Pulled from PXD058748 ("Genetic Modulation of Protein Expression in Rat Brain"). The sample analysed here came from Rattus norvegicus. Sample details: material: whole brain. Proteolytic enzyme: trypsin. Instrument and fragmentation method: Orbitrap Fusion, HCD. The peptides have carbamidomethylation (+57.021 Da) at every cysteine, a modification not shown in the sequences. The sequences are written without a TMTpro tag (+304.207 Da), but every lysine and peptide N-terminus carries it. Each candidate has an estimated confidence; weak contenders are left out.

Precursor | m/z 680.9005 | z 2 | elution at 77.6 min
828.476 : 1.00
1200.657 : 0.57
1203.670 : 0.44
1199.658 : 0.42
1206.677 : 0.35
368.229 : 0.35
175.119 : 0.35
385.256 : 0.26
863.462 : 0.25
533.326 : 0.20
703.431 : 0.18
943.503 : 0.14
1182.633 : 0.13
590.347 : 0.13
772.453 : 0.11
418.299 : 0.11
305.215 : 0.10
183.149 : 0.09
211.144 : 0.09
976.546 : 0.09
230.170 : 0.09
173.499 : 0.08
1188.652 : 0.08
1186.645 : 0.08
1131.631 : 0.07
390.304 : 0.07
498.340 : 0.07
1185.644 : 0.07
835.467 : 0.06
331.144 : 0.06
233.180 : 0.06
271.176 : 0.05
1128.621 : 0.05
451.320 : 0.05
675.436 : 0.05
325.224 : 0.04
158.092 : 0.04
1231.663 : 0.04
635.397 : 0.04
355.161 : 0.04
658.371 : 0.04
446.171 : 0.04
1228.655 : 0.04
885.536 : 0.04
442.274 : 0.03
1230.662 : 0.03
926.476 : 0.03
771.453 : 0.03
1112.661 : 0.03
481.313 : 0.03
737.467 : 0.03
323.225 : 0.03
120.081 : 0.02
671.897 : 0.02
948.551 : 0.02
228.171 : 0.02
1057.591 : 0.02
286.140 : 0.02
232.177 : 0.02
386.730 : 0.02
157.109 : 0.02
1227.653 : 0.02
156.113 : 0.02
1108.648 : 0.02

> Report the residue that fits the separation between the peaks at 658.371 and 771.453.
Here the gap is 113.082, a match for leucine or isoleucine (L/I) with its residue mass of 113.084.

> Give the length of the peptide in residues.
Residues: 9.

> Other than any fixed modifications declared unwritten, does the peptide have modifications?
None to report.

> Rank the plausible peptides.
LDGLCIPLR
Estimated probability: 99%
Competing matches: n/a

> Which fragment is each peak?
175.119 -> y1; 385.256 -> y3; 498.340 -> y4; 658.371 -> y5; 771.453 -> y6; 828.476 -> y7; 943.503 -> y8; 418.299 -> b1; 533.326 -> b2; 590.347 -> b3; 703.431 -> b4; 863.462 -> b5; 976.546 -> b6; 157.109 -> y1-H2O; 158.092 -> y1-NH3; 271.176 -> y2-NH3; 368.229 -> y3-NH3; 481.313 -> y4-NH3; 926.476 -> y8-NH3; 390.304 -> a1; 675.436 -> a4; 835.467 -> a5; 948.551 -> a6; 671.897 -> prec-H2O^2+; 183.149 -> int. IP-CO; 211.144 -> int. IP; 286.140 -> int. DGL; 331.144 -> int. GLC; 446.171 -> int. DGLC; 305.215 -> tag ion

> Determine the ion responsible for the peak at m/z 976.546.
What appears at m/z 976.546 is b6, namely the first 6 residues (LDGLCI), charge 1+.

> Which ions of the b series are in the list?
b1, b2, b3, b4, b5 and b6.

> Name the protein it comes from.
Prolow-density lipoprotein receptor-related protein 1 (Lrp1, G3V928), residues 1072 to 1080.